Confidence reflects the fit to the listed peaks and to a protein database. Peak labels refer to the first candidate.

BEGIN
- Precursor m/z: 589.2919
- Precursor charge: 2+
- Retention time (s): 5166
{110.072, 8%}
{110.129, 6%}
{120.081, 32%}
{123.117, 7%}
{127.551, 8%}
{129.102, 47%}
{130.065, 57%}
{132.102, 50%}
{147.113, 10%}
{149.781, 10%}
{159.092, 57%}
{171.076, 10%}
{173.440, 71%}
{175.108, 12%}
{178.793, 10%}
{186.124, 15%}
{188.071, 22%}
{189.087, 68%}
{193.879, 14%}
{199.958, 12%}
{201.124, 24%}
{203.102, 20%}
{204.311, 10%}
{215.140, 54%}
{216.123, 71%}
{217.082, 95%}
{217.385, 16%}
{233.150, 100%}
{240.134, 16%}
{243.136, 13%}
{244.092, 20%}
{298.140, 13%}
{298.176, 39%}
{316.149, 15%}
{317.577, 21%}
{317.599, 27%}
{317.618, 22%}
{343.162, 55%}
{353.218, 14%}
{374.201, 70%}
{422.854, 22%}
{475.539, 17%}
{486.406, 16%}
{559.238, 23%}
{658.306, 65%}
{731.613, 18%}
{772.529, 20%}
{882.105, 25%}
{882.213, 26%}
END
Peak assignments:
132.102	y(1)
233.150	y(2)
217.082	b(2)
316.149	b(3)
559.238	b(5)
658.306	b(6)
215.140	y(2)-H2O
298.140	b(3)-H2O
189.087	a(2)
343.162	internal VEN
159.092	imm W
Candidate peptides:
- SEVENVWTTL: almost certain
Elemental formula: C52H80N12O19; Error: +2.5 ppm; Intensity explained: 40%; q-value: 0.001; Protein: Protein furry homolog-like (FRYL, O94915); Organism: Homo sapiens; Neutral mass: 1176.569 Da

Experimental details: Species of origin: Homo sapiens. No protease was added before measurement. Mass spectrometer used: Orbitrap Fusion.